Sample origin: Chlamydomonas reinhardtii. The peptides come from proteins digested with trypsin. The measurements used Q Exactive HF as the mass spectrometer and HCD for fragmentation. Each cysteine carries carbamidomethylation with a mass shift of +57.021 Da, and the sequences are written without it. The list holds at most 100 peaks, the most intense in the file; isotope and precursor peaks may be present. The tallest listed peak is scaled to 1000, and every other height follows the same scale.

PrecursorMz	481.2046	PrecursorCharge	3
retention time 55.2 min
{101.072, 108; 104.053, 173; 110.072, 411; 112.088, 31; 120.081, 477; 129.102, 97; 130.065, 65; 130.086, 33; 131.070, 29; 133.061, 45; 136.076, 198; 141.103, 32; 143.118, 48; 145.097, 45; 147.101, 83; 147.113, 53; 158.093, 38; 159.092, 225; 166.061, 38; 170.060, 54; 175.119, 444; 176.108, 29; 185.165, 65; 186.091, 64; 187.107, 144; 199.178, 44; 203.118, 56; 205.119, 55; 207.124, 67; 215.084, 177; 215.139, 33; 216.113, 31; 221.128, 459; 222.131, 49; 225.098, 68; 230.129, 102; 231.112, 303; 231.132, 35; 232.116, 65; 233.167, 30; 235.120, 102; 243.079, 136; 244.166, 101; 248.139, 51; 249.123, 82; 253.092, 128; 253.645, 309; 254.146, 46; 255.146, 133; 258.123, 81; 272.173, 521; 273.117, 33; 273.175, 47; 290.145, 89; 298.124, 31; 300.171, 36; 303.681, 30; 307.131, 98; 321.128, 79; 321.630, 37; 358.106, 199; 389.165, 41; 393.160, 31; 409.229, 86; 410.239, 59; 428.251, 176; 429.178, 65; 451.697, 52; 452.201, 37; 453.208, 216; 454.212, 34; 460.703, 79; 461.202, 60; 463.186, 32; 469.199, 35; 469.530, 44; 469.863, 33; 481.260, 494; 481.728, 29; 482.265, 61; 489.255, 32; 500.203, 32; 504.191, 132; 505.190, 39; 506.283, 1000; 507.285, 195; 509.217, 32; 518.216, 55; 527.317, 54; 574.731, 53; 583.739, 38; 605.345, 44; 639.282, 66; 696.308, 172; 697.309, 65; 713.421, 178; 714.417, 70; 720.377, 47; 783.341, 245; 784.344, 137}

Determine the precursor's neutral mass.
Computed: 1440.592 Da. Method: (m/z − 1.00728) × 3.

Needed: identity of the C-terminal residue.
Arginine, R.

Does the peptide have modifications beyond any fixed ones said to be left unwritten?
No reportable modification.

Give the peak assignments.
175.119: y(1); 290.145: y(2); 453.208: y(3); 639.282: y(4); 696.308: y(5); 783.341: y(6); 460.703: y(7)^2; 518.216: y(8)^2; 583.739: y(9)^2; 158.093: y(1)-17; 273.117: y(2)-17; 451.697: y(7)-18^2; 574.731: y(9)-18^2; 258.123: b(2)-18; 389.165: b(3)-18; 504.191: b(4)-18; 321.128: b(5)-18^2; 101.072: a(1); 248.139: a(2); 104.053: imm. M; 110.072: imm. H; 112.088: imm. R-17; 120.081: imm. F; 136.076: imm. Y; 159.092: imm. W; 321.630: b(5)-18^2 13C; 452.201: y(7)-18^2 13C; 454.212: y(3) 13C; 461.202: y(7)^2 13C; 697.309: y(5) 13C; 784.344: y(6) 13C

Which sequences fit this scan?
* QFMDHSGWYDR: confident

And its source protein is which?
Dynein axonemal heavy chain 7 (CHLRE_02g141606v5, A0A2K3E486), residues 2195 to 2205; it is shared, with other genes numbering 1.

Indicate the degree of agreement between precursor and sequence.
m/z (calc) = 481.2033; error = +2.7 ppm.

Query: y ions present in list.
y1, y2, y3, y4, y5, y6, y7, y8 and y9.